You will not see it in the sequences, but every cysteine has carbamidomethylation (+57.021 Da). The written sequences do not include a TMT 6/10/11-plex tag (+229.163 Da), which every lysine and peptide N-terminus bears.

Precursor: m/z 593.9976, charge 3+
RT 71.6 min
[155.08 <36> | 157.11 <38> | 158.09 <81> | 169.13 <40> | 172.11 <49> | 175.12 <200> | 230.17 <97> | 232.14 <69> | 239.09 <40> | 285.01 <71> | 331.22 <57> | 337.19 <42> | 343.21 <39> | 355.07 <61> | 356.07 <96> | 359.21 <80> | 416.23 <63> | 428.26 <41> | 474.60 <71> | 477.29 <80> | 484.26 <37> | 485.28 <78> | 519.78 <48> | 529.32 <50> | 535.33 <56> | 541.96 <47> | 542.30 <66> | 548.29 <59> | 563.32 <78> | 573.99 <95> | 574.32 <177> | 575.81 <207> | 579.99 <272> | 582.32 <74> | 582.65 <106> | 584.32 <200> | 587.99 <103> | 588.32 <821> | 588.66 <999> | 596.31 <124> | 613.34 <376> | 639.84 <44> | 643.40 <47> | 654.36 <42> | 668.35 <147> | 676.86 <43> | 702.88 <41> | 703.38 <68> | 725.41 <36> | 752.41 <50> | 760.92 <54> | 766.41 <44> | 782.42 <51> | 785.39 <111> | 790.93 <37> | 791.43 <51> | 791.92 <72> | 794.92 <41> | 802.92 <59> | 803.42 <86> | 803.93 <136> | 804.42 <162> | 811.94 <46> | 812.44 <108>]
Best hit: EGLRGPRGDQGPVGR [0.99]
Modifications: only the fixed ones
Molecular formula: C71[13C]4H127N26[15N]O23
Calculated mass: 1778.9703 Da
Precursor error: +0.4 ppm
Intensity explained: 64%
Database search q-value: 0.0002
Source protein: Collagen alpha-2(I) chain (COL1A2, P08123)
Organism: Homo sapiens
Neutral mass: 1778.971 Da
Order not shown by the fragments: P6-R7, G8-D9, P12-V13
Labelled peaks:
[155.08 <36> = internal GP | 157.11 <38> = y1-H2O | 158.09 <81> = y1-NH3 | 169.13 <40> = n/a | 172.11 <49> = n/a | 175.12 <200> = y1 | 230.17 <97> = intact tag | 232.14 <69> = y2 | 239.09 <40> = n/a | 285.01 <71> = n/a | 331.22 <57> = a1 | 337.19 <42> = n/a | 343.21 <39> = b4^2+ | 355.07 <61> = n/a | 356.07 <96> = n/a | 359.21 <80> = b1 | 416.23 <63> = b2 | 428.26 <41> = y4 | 474.60 <71> = y14^3+ | 477.29 <80> = n/a | 484.26 <37> = n/a | 485.28 <78> = y5 | 519.78 <48> = y10^2+ | 529.32 <50> = b3 | 535.33 <56> = n/a | 541.96 <47> = n/a | 542.30 <66> = n/a | 548.29 <59> = y11^2+ | 563.32 <78> = n/a | 573.99 <95> = n/a | 574.32 <177> = n/a | 575.81 <207> = b9-NH3^2+ | 579.99 <272> = n/a | 582.32 <74> = n/a | 582.65 <106> = n/a | 584.32 <200> = b9^2+ | 587.99 <103> = precursor-H2O^3+ | 588.32 <821> = precursor-NH3^3+ | 588.66 <999> = precursor-NH3^3+ M+1 | 596.31 <124> = y6-NH3 | 613.34 <376> = y6 | 639.84 <44> = b10-NH3^2+ | 643.40 <47> = n/a | 654.36 <42> = n/a | 668.35 <147> = b11-NH3^2+ | 676.86 <43> = b11^2+ | 702.88 <41> = y14-NH3^2+ | 703.38 <68> = y14-NH3^2+ M+1 | 725.41 <36> = b5-NH3 | 752.41 <50> = n/a | 760.92 <54> = n/a | 766.41 <44> = b13-NH3^2+ | 782.42 <51> = n/a | 785.39 <111> = y8 | 790.93 <37> = n/a | 791.43 <51> = n/a | 791.92 <72> = n/a | 794.92 <41> = b14-NH3^2+ | 802.92 <59> = n/a | 803.42 <86> = n/a | 803.93 <136> = n/a | 804.42 <162> = n/a | 811.94 <46> = n/a | 812.44 <108> = n/a]

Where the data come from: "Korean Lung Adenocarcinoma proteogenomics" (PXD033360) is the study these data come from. The sample under study is from Homo sapiens. Recorded for this sample: material: lung tissue; clinical group: never-smoker lung adenocarcinoma without EGFR or ALK alteration; extract: tryptic peptides, high-pH reversed-phase fraction, global proteome; fraction: 4. Enzyme used for proteolysis: trypsin. Spectra were recorded on Q Exactive using HCD fragmentation.